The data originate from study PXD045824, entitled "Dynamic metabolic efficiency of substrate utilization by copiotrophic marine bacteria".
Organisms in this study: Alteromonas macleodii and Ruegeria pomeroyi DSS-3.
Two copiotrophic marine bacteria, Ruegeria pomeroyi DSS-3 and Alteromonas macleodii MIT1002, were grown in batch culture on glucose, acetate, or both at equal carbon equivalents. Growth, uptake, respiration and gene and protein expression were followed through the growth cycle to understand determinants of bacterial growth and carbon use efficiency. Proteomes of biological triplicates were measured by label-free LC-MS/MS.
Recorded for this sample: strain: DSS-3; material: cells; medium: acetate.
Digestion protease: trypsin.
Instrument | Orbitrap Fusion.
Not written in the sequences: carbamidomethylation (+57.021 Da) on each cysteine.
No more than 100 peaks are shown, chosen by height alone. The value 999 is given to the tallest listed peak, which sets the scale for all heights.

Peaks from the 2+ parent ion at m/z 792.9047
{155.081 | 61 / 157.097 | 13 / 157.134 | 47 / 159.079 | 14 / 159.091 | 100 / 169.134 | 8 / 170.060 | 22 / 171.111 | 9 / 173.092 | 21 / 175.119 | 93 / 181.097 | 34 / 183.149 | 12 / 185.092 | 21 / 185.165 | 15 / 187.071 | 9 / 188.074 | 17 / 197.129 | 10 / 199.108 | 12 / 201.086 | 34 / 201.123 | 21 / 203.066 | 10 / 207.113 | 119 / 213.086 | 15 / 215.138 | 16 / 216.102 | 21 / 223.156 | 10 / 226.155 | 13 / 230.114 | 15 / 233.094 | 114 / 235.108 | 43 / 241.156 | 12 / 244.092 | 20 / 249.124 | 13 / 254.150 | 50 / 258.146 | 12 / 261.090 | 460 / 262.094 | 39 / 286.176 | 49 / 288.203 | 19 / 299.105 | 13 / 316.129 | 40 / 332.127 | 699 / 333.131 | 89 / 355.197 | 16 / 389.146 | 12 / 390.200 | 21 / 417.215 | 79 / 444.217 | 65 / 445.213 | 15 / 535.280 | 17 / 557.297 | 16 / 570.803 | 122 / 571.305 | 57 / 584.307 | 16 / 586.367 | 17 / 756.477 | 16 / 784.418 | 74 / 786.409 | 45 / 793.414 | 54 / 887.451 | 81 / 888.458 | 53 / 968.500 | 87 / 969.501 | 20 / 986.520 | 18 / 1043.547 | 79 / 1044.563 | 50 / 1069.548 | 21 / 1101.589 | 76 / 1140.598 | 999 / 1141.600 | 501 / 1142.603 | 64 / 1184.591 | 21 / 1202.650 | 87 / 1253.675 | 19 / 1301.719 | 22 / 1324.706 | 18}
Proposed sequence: MEAIPGVTTQLGPDR
Certainty: 0.99
Mods: none; Molecular formula: C67H113N19O23S; Mass error: -1.8 ppm; Cleavages seen: 10 of 14; Protein match: Thymidine phosphorylase (deoA, Q5LPB9); Organism: Ruegeria pomeroyi
Annotation: [(155.081, "internal PG"), (157.097, "internal GV"), (171.111, "internal LG"), (173.092, "internal EA-CO"), (175.119, "y1+"), (185.092, "internal PD-CO"), (201.086, "internal EA"), (201.123, "internal VT"), (213.086, "internal PD"), (230.114, "internal TQ"), (233.094, "a2+"), (254.150, "internal PGV"), (258.146, "internal GVT"), (261.090, "b2+"), (262.094, "b2+ isotope"), (332.127, "b3+"), (333.131, "b3+ isotope"), (355.197, "internal PGVT"), (417.215, "a4+"), (444.217, "y4+"), (445.213, "b4+"), (557.297, "y5+"), (570.803, "y11++"), (571.305, "y11++ isotope"), (584.307, "internal PGVTTQ"), (786.409, "y7+"), (887.451, "y8+"), (888.458, "y8+ isotope"), (968.500, "y9-H2O+"), (969.501, "y9-H2O+ isotope"), (986.520, "y9+"), (1043.547, "y10+"), (1140.598, "y11+"), (1141.600, "y11+ isotope"), (1142.603, "y11+ 2nd isotope"), (1253.675, "y12+"), (1324.706, "y13+")]